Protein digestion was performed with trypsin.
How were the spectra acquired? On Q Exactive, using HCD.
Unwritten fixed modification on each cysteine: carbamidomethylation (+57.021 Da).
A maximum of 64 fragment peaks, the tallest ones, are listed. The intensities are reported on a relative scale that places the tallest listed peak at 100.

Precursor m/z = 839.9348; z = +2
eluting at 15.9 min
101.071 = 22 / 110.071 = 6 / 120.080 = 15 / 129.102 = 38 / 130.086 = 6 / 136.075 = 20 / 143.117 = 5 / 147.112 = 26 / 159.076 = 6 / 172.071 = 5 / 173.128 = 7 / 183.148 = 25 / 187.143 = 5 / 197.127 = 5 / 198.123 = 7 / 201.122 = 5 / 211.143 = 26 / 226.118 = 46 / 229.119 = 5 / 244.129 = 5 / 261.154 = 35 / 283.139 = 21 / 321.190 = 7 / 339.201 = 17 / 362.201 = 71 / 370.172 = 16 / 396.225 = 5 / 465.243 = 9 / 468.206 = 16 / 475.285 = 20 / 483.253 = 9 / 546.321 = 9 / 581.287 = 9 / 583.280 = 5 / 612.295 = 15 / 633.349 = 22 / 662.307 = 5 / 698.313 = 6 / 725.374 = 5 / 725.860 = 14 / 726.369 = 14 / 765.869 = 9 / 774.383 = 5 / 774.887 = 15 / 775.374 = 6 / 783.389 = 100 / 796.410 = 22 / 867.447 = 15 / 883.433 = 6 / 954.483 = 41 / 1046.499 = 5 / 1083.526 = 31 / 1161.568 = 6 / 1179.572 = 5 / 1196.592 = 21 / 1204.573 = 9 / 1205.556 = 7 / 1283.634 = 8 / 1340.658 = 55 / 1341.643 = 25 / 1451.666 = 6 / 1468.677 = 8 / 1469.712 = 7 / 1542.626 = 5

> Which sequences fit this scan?
1) LPQGSLESAYSAITNK [99%]

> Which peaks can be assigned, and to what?
  101.071 imm(Q)
  129.102 y(1)-H2O
  130.086 y(1)-NH3
  136.075 imm(Y)
  147.112 y(1)
  159.076 internal-SA
  173.128 internal-SL-CO
  183.148 a(2)
  198.123 internal-PQ-CO
  201.122 internal-SL
  211.143 b(2)
  226.118 internal-PQ
  244.129 y(2)-NH3
  261.154 y(2)
  283.139 internal-PQG
  321.190 b(3)-H2O
  339.201 b(3)
  362.201 y(3)
  370.172 internal-PQGS
  396.225 b(4)
  465.243 b(5)-H2O
  475.285 y(4)
  483.253 b(5)
  546.321 y(5)
  612.295 internal-PQGSLE
  633.349 y(6)
  725.374 b(7)
  725.860 y(14)-H2O++
  774.383 y(15)-H2O++
  783.389 y(15)++
  796.410 y(7)
  867.447 y(8)
  954.483 y(9)
  1046.499 b(10)
  1083.526 y(10)
  1179.572 y(11)-NH3
  1204.573 b(12)
  1283.634 y(12)
  1340.658 y(13)

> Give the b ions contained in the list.
b2, b3, b4, b5, b7, b10 and b12.